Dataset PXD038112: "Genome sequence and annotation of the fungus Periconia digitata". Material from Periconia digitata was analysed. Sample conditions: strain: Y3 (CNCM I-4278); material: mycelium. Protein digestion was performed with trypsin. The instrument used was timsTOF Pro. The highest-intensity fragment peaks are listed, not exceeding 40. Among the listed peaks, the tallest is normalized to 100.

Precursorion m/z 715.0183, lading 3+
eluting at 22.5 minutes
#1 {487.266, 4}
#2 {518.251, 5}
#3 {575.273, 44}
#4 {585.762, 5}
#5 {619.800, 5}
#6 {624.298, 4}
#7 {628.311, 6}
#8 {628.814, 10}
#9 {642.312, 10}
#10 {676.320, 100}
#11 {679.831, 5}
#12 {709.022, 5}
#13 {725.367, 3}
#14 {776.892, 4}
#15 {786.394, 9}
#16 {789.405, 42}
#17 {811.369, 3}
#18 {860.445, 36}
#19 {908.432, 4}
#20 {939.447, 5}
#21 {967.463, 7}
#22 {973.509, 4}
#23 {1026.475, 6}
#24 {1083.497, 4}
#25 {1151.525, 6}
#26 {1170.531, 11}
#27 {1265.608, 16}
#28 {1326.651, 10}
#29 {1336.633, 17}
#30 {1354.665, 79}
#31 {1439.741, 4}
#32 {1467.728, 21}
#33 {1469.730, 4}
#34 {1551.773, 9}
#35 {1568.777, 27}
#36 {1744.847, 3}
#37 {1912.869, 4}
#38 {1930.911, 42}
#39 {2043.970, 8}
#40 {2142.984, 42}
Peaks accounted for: y4 at 518.251 | y5 at 575.273 | y6 at 676.320 | y7 at 789.405 | y8 at 860.445 | y9 at 973.509 | y9^2 at 487.266 | y17 at 1744.847 | y18^2 at 908.432 | y19 at 1930.911 | y20 at 2043.970 | b9 at 939.447 | b10 at 1026.475 | b11 at 1083.497 | b12 at 1170.531 | b12^2 at 585.762 | b13^2 at 642.312 | b14 at 1354.665 | b15 at 1467.728 | b16 at 1568.777 | y19-18 at 1912.869 | b13-18 at 1265.608 | b14-18 at 1336.633 | b15-18^2 at 725.367 | b16-17 at 1551.773 | a14 at 1326.651 | a15 at 1439.741 | prec-18^3 at 709.022
Proposed sequence: VLDASTHSQSGSLAITGEVDR, high
Mods: none
Calculated monoisotopic mass: 2142.0553 Da
Matched intensity: 83%
Protein match: Glucose-6-phosphate 1-epimerase (PDIGIT_LOCUS3579, A0A9W4U8V6)
Location: 213-233
Measured neutral mass: 2142.033 Da